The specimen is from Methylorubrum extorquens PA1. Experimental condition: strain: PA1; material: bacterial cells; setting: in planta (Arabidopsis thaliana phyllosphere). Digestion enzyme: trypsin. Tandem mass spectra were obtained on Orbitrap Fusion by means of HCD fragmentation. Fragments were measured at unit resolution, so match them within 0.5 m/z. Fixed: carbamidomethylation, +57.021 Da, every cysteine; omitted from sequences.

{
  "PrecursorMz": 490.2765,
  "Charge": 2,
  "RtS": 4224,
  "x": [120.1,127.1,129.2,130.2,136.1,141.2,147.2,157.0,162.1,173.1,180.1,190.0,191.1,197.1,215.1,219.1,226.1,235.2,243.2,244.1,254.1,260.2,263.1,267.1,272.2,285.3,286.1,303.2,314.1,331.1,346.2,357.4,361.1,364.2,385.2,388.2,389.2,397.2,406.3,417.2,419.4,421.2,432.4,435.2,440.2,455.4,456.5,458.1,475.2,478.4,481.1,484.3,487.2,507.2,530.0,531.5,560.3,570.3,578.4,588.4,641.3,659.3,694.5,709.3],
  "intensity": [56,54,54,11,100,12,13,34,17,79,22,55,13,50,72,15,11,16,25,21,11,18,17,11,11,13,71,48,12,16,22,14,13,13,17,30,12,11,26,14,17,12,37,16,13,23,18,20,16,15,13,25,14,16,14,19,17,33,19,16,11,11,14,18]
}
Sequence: [+43.0058]-EIYVTALK (prob. 90%)
PTMs: carbamylation on the N-terminus
Elemental formula: C45H74N10O14
Matched intensity: 28%
Ions assigned: y1-H2O at 129.2, immonium Y at 136.1, y1 at 147.2, b1 at 173.1, y2 at 260.2, b2 at 286.1, y3 at 331.1, a3 at 421.2, y4 at 432.4, y5 at 531.5, y6 at 694.5